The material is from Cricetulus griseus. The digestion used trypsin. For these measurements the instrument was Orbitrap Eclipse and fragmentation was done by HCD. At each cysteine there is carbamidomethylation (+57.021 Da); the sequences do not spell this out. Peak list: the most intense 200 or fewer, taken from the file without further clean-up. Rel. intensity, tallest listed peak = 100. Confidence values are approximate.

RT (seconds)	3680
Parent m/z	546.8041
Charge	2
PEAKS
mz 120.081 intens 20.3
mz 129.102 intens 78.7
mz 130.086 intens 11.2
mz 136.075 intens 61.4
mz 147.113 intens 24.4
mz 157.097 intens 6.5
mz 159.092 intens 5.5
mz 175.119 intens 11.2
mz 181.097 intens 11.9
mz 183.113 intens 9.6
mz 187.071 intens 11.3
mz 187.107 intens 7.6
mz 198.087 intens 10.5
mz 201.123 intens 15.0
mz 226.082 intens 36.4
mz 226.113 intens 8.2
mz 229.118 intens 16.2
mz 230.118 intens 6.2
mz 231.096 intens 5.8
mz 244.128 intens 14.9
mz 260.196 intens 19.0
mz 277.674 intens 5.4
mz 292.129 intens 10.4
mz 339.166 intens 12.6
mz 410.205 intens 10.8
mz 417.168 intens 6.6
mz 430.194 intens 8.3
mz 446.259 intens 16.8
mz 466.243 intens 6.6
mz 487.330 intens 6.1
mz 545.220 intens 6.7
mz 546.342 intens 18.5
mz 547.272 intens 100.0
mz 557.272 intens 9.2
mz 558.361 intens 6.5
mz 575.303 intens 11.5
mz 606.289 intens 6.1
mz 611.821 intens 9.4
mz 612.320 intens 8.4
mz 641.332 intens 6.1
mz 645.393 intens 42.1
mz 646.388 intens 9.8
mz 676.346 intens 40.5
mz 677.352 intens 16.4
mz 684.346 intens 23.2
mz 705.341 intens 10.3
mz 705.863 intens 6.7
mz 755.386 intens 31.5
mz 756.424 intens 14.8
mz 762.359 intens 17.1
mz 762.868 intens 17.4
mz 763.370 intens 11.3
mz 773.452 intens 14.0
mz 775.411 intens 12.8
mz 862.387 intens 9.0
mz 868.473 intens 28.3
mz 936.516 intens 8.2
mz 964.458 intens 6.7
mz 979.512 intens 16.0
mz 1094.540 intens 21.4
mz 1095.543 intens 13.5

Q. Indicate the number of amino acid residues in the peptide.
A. It contains 10 residues.

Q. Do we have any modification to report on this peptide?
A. No reportable modification.

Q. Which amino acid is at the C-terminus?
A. Lysine, i.e. K.

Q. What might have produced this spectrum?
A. GVYQSALNLK
Assignment confidence: 0.99

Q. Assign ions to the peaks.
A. [(129.10, "a_2"), (136.08, "Imm-Y"), (645.39, "y_6"), (147.11, "y_1"), (260.20, "y_2"), (756.42, "y_7-17"), (773.45, "y_7"), (130.09, "y_1-17"), (936.52, "y_8"), (558.36, "y_5"), (157.10, "b_2"), (606.29, "b_6")]
Further peaks fit a co-eluting peptide: IDADKDGFVTEGELK (3+, m/z 546.27): b_2 229.12, y_4 446.26, y_5 575.30, y_9 979.51, y_10 1094.54